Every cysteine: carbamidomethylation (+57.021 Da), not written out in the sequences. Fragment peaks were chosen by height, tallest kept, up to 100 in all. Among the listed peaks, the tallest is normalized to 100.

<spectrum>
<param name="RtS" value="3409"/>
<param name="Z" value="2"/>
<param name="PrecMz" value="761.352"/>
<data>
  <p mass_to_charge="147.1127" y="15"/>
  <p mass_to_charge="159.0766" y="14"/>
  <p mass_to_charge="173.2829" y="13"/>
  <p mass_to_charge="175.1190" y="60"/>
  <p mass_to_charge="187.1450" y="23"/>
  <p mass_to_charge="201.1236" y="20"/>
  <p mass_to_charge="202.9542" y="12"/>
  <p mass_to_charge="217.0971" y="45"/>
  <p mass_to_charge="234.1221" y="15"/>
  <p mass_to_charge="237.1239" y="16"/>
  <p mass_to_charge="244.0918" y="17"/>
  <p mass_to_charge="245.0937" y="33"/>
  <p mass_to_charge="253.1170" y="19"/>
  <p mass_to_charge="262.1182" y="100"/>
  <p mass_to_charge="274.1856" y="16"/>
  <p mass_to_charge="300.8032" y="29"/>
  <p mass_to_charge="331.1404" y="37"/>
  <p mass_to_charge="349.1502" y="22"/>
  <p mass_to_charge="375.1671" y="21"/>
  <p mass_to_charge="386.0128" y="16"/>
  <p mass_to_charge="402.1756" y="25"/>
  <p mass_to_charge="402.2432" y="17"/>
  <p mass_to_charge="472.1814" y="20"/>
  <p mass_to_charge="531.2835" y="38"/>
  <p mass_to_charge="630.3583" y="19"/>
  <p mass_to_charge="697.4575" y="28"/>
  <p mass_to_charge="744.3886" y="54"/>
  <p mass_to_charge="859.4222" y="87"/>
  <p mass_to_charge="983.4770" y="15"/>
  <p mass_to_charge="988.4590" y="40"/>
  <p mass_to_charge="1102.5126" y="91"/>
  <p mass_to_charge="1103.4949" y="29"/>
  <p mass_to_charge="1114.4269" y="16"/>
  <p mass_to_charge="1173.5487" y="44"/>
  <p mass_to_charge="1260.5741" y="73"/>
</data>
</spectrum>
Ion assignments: {"y1+": 175.1190, "y2+": 274.1856, "y3+": 402.2432, "y4+": 531.2835, "y5+": 630.3583, "y6+": 744.3886, "y7+": 859.4222, "y8+": 988.4590, "y9+": 1102.5126, "y10+": 1173.5487, "y11+": 1260.5741, "b2+": 262.1182, "b3+": 349.1502, "b2-NH3+": 245.0937, "b3-H2O+": 331.1404, "b4-H2O+": 402.1756, "a2+": 234.1221, "int(SA)": 159.0766, "int(NE)": 244.0918}
Peptide call: FNSANEDNVT[+27.9949]QVR
Conf.: probable
Lower-ranked matches: n/a
PTMs: formylation on T10; Elemental formula: C62H96N20O25; Monoisotopic mass: 1520.6855 Da; Intensity explained: 70%; Backbone bonds with an ion: 11 of 12; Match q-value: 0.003; Protein: Catalase (Cat, P04762); Location: 432-444; Measured neutral mass: 1520.689 Da

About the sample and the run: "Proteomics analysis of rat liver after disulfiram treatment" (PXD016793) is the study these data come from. Source organism: Rattus norvegicus. Recorded for this sample: strain: Sprague-Dawley; material: liver; treatment: disulfiram; dose: 100 mg/kg body weight; medium: standard diet; time: 12 weeks. Proteins were proteolysed with trypsin. Acquisition: HCD on Q Exactive.